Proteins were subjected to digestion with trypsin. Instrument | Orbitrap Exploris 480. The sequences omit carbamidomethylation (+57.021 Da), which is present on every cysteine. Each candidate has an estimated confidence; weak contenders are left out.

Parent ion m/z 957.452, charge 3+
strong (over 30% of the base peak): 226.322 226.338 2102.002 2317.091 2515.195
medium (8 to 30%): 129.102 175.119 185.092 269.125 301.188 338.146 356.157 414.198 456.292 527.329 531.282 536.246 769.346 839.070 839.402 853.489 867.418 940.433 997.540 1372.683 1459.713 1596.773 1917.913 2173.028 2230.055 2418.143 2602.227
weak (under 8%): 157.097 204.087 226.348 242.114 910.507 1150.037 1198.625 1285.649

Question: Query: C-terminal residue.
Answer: R, arginine.

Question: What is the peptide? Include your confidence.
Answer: GGGPSPTSGAPSPSHHSSSGGSSGPTQAPALR
Confidence: 99%

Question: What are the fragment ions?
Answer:
m/z 157.097: int(PS-CO)
m/z 175.119: y1
m/z 185.092: int(PS)
m/z 242.114: int(GPS)
m/z 269.125: b4
m/z 338.146: b5-H2O
m/z 356.157: b5
m/z 414.198: int(PTSGA)
m/z 456.292: y4
m/z 527.329: y5
m/z 536.246: b7-H2O
m/z 769.346: b10
m/z 853.489: y8
m/z 867.418: y18(2+)
m/z 910.507: y9
m/z 997.540: y10
m/z 1150.037: y25-H2O(2+)
m/z 1198.625: y13
m/z 1285.649: y14
m/z 1372.683: y15
m/z 1459.713: y16
m/z 1596.773: y17
m/z 1917.913: y20
m/z 2102.002: y22
m/z 2173.028: y23
m/z 2230.055: y24
m/z 2317.091: y25
m/z 2418.143: y26
m/z 2515.195: y27
m/z 2602.227: y28